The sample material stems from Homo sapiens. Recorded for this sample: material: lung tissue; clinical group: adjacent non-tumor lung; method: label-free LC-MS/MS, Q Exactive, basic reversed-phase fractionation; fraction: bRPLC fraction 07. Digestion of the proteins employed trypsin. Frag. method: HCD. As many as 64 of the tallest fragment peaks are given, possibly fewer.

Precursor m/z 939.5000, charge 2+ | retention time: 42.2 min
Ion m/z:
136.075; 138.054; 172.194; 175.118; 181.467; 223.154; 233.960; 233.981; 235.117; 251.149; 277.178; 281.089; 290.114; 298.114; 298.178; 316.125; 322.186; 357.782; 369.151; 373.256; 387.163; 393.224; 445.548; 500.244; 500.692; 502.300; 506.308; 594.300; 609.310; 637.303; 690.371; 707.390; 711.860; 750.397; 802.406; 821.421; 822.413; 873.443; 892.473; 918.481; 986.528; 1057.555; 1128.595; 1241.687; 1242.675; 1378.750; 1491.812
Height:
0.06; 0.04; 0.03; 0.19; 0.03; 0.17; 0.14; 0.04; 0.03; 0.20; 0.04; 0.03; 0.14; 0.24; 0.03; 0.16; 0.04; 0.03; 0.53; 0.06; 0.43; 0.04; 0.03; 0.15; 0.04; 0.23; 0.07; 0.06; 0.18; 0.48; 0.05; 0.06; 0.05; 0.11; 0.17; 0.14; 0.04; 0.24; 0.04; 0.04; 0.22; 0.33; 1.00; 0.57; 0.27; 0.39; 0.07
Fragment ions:
* 175.12 = y1 +R
* 373.26 = y3 +VV
* 502.30 = y4 +E
* 802.41 = y7 +GQD
* 873.44 = y8 +A
* 986.53 = y9 +L
* 1057.56 = y10 +A
* 1128.60 = y11 +A
* 1241.69 = y12 +I
* 1378.75 = y13 +H
* 1491.81 = y14 +L
* 316.13 = b3 +[+43.0058]-GNT
* 387.16 = b4 +A
* 500.24 = b5 +L
* 637.30 = b6 +H
* 750.40 = b7 +I
* 821.42 = b8 +A
* 892.47 = b9 +A
* 298.11 = b3-H2O
* 369.15 = b4-H2O
* 609.31 = a6
* 223.15 = LH-CO internal
* 251.15 = LH internal
* 322.19 = ALH internal
* 393.22 = HIAA internal
Sequences that fit:
1. [+43.0058]-GNTALHIAALAGQDEVVR (confidence 99%)
PTMs: carbamylation on the N-terminus; Mass error: +5.3 ppm; Share of listed intensity explained: 82%; Bonds covered: 12 of 17